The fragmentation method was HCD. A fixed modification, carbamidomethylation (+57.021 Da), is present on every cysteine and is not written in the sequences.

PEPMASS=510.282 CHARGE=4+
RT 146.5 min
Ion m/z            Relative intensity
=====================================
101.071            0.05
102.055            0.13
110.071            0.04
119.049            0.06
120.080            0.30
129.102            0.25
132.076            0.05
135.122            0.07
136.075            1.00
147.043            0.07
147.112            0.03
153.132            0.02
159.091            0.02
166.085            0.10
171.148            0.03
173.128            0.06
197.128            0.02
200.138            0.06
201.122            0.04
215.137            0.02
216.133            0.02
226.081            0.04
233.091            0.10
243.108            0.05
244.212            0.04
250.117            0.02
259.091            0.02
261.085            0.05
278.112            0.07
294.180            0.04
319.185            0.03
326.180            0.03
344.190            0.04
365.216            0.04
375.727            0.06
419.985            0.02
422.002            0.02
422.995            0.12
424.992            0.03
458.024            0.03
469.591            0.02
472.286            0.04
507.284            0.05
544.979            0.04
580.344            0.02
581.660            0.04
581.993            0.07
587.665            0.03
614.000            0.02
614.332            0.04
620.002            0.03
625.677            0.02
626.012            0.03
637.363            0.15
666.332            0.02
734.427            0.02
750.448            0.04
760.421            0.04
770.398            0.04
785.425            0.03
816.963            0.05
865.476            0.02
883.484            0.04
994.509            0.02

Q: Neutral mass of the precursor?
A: 2037.099 Da, found by subtracting 1.00728 from the m/z and multiplying the difference by 4.

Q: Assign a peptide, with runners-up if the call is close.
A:
  YNQLLRIEEELGSKAKF, probability 0.99

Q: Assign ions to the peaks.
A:
  101.071 immonium Q
  102.055 immonium E
  120.080 immonium F
  136.075 immonium Y
  166.085 y1
  200.138 internal-KA
  216.133 internal-SK
  243.108 internal-NQ
  250.117 a2
  259.091 internal-EE
  261.085 b2-NH3
  278.112 b2
  294.180 y2
  319.185 y6²⁺
  344.190 internal-GSKA
  365.216 y3
  375.727 y7²⁺
  469.591 y12³⁺
  507.284 y13³⁺
  544.979 y14³⁺
  580.344 y5
  587.665 y15³⁺
  614.332 b5-H2O
  625.677 y16³⁺
  626.012 y16³⁺ iso1
  637.363 y6
  750.448 y7
  760.421 y13²⁺
  816.963 y14²⁺